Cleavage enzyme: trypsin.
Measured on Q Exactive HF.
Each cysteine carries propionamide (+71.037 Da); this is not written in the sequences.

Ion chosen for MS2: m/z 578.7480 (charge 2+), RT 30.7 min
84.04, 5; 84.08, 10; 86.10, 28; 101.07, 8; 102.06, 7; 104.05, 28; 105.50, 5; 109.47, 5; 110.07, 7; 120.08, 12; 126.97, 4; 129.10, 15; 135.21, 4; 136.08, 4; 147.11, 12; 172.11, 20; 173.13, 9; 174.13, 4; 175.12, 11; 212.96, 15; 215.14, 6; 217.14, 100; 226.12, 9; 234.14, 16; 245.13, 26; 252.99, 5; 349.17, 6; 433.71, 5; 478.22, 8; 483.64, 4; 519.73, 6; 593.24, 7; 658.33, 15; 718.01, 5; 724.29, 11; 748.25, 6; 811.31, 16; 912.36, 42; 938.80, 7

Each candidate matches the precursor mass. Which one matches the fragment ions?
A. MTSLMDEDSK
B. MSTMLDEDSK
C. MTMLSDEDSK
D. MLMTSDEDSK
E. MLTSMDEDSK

Option: E; peptide: MLTSMDEDSK.

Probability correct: 99%
Fragment matches:
E-H2O immonium 84.04
K-NH3 immonium 84.08
L/I immonium 86.10
E immonium 102.06
M immonium 104.05
y1-H2O 129.10
y1 147.11
int(LT) 215.14
a2 217.14
y2 234.14
b2 245.13
y3 349.17
y4 478.22
y5 593.24
y6 724.29
y7 811.31
y8 912.36